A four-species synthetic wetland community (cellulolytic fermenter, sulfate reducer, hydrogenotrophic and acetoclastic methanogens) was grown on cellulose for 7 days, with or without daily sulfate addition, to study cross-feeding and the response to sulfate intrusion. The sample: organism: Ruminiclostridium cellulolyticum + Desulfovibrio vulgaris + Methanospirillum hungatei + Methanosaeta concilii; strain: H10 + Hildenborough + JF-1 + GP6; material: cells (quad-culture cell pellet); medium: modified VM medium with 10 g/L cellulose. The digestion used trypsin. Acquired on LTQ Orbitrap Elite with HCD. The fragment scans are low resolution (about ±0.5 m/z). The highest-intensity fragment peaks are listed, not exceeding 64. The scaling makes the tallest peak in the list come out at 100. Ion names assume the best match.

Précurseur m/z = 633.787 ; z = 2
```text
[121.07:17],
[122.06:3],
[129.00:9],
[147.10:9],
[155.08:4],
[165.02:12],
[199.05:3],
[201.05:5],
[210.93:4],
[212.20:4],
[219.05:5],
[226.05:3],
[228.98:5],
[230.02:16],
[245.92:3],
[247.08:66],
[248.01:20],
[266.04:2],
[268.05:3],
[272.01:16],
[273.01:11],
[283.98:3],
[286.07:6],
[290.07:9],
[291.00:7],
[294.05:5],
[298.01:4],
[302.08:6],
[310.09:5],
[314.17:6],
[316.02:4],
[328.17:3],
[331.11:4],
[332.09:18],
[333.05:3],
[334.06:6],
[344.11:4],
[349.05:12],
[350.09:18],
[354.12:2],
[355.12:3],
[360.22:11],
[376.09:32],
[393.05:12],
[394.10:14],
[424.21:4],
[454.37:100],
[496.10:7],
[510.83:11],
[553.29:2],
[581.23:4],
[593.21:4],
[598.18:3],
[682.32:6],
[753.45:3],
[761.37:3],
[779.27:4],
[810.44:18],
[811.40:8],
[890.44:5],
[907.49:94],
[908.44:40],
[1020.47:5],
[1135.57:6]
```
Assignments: y1 +K = 147.10 | y2 +Y = 310.09 | y3 +N = 424.21 | y4 +E = 553.29 | y5 +E = 682.32 | y6 +A = 753.45 | y7 +G = 810.44 | y8 +P = 907.49 | y8²⁺ = 454.37 | y9 +I = 1020.47 | y9²⁺ = 510.83 | y10 +D = 1135.57 | b2 +MD = 247.08 | b3 +I = 360.22 | y8-NH3 = 890.44 | a2 = 219.05 | a3 = 332.09 | y7+i = 811.40 | y8+i = 908.44
Putative peptide: MDIPGAEENYK 99%
PTMs: none
Molecular formula: C54H83N13O20S
Calculated mass: 1265.5598 Da
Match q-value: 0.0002
Protein match: GTPase Obg (obg, B8I179)
Organism: Ruminiclostridium cellulolyticum